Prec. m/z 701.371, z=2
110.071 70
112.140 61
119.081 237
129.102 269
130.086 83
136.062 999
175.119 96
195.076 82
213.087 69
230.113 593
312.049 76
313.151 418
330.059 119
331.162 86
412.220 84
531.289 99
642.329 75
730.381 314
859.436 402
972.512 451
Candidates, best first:
* TQTVLEAQGEVAR, 0.99
Explained intensity: 47% | Cleavages seen: 6 of 12 | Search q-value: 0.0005
Explained peaks: 230.11 [b2] | 972.51 [y9] | 313.15 [b3-H2O] | 730.38 [y7] | 531.29 [y5] | 175.12 [y1] | 331.16 [b3] | 412.22 [b4-H2O] | 213.09 [b2-NH3]

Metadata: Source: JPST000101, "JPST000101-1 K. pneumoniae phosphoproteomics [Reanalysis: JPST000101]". Material from Klebsiella pneumoniae was analysed. Experimental condition: extract: phosphopeptide enrichment. Enzyme used for proteolysis: trypsin. Instrument of acquisition: TripleTOF 5600.